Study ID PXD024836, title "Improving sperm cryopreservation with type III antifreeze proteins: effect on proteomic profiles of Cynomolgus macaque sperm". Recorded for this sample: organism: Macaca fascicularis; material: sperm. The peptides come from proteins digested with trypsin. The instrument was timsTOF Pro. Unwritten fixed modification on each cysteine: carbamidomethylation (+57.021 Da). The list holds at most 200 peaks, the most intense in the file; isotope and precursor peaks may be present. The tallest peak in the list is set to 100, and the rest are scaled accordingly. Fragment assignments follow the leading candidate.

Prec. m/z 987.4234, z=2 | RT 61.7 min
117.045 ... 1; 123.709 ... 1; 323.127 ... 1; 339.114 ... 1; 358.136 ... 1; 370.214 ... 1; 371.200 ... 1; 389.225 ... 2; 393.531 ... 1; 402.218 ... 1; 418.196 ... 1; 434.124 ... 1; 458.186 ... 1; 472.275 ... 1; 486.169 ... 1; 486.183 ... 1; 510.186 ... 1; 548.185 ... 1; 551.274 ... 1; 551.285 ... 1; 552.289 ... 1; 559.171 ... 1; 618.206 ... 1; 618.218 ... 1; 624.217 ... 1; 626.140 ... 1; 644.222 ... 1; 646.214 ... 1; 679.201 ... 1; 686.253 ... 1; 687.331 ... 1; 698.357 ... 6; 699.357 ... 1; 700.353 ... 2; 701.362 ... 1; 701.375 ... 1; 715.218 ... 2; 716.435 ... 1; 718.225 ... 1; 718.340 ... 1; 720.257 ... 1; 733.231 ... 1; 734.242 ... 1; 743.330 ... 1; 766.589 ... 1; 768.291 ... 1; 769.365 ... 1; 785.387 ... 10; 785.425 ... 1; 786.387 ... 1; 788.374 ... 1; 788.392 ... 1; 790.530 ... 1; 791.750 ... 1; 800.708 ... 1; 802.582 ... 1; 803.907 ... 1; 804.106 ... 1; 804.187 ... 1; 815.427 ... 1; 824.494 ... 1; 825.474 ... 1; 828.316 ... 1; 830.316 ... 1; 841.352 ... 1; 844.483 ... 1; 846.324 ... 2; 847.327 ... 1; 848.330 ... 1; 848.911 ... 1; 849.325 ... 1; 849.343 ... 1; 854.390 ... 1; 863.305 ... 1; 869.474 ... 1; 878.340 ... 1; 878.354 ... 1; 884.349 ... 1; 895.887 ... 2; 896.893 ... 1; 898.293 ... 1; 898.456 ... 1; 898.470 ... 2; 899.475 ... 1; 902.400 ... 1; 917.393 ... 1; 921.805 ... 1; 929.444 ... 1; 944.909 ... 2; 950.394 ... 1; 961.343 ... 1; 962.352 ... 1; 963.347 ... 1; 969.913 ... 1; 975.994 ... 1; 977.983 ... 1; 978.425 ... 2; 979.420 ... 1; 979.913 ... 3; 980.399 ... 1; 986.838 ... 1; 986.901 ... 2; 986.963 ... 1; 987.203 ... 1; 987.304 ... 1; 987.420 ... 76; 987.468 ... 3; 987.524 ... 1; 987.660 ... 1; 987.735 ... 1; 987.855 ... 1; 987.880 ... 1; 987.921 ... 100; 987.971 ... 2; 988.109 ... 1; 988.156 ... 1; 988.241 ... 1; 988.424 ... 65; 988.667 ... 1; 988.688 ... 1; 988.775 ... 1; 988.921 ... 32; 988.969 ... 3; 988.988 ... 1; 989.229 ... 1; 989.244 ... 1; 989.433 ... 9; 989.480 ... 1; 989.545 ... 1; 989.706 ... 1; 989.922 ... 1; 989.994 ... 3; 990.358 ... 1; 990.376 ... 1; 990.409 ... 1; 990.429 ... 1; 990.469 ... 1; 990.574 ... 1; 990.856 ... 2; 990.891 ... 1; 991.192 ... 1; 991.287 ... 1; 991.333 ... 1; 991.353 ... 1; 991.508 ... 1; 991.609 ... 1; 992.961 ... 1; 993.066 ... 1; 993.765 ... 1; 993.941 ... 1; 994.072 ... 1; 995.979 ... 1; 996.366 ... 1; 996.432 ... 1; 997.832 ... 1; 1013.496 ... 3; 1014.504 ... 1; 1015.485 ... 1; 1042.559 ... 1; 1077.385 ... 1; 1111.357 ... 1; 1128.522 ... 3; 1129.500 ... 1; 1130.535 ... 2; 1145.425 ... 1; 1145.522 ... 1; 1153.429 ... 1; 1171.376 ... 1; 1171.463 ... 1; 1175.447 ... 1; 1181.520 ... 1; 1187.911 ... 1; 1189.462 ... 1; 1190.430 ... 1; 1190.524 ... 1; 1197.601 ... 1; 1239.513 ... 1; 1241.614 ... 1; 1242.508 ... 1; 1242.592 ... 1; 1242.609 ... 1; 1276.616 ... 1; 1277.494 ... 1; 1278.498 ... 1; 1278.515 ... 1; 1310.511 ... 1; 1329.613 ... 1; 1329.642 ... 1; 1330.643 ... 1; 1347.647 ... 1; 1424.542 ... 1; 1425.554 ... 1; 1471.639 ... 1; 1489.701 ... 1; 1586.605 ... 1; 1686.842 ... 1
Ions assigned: 551.29 [y4], 698.36 [y5 +F], 785.39 [y6 +S], 898.47 [y7 +L], 1013.50 [y8 +D], 1128.52 [y9 +D], 1241.61 [y10 +I], 486.18 [b5], 646.21 [b6 +C], 733.23 [b7 +S], 846.32 [b8 +I], 961.34 [b9 +D], 1189.46 [b11 +DL], 1586.61 [b14 +SFY], 370.21 [y3-H2O], 371.20 [y3-NH3], 1471.64 [y12-NH3], 715.22 [b7-H2O], 828.32 [b8-H2O], 1171.46 [b11-H2O], 458.19 [a5], 618.22 [a6], 978.43 [p-H2O 2+], 987.42 [p 2+], 699.36 [y5 isotope], 786.39 [y6 isotope], 847.33 [b8 isotope], 899.48 [y7 isotope], 962.35 [b9 isotope], 963.35 [b9 2nd isotope], 1014.50 [y8 isotope], 1242.61 [y10 isotope]
Best candidate: SPDGECSIDDLSFYVNR (confident)
Modified residues: only the fixed ones | Elemental formula: C83H124N22O32S | Mass error: -7.6 ppm | Bond coverage: 10 of 16 | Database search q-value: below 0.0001 | Termini: one end was not made by the enzyme | Order taken from the database: S1-E5, V15-R17